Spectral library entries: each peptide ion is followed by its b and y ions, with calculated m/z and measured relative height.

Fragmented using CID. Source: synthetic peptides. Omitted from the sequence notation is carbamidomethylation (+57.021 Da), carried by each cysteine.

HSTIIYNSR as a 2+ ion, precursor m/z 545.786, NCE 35
175.119 6 y(1)
225.098 35 b(2)
262.151 3 y(2)
326.146 3 b(3)
376.194 6 y(3)
433.740 6 y(7)++
439.230 12 b(4)
539.257 18 y(4)
552.314 6 b(5)
652.341 44 y(5)
715.377 3 b(6)
765.425 38 y(6)
866.473 100 y(7)
953.505 62 y(8)

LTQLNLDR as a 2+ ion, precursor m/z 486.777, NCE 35
175.119 7 y(1)
215.139 24 b(2)
290.146 22 y(2)
343.198 15 b(3)
379.711 67 y(6)++
403.230 18 y(3)
430.235 30 y(7)++
456.282 23 b(4)
517.273 66 y(4)
570.325 7 b(5)
630.357 68 y(5)
683.409 6 b(6)
758.416 100 y(6)
798.436 6 b(7)
859.463 11 y(7)

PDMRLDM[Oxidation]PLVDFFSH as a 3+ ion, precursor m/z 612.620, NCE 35
213.087 3 b(2)
243.109 6 y(2)
364.673 13 b(6)++
376.174 2 y(6)++
390.177 5 y(3)
438.191 39 b(7)++
481.243 36 y(8)++
486.717 20 b(8)++
500.229 4 b(4)
537.246 21 y(4)
543.260 57 b(9)++
554.760 13 y(9)++
592.794 14 b(10)++
650.307 13 b(11)++
652.273 58 y(5)
668.816 2 y(11)++
723.841 5 b(12)++
728.340 16 b(6)
746.866 4 y(12)++
751.341 100 y(6)
797.376 9 b(13)++
812.387 23 y(13)++
840.892 5 b(14)++
864.425 6 y(7)
869.900 18 y(14)++
875.375 39 b(7)
961.478 21 y(8)
1085.512 3 b(9)
1108.513 3 y(9)

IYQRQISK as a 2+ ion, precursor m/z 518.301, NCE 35
147.113 2 y(1)
234.145 35 y(2)
277.155 11 b(2)
316.198 5 y(5)++
345.190 5 b(5)++
347.229 7 y(3)
380.227 17 y(6)++
401.732 5 b(6)++
405.213 3 b(3)
445.248 7 b(7)++
461.759 82 y(7)++
475.287 19 y(4)
561.314 10 b(4)
631.389 20 y(5)
689.373 20 b(5)
759.447 58 y(6)
802.457 100 b(6)
889.489 59 b(7)
922.510 10 y(7)

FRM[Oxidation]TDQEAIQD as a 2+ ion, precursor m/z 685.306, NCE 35
262.103 27 y(2)
304.177 2 b(2)
375.187 9 y(3)
446.225 6 y(4)
451.212 2 b(3)
498.216 19 b(8)++
552.260 3 b(4)
554.758 58 b(9)++
575.267 5 y(5)
611.772 2 y(10)++
618.788 72 b(10)++
667.287 22 b(5)
703.326 4 y(6)
795.345 8 b(6)
818.353 1 y(7)
924.388 17 b(7)
995.425 34 b(8)
1066.436 1 y(9)
1108.509 100 b(9)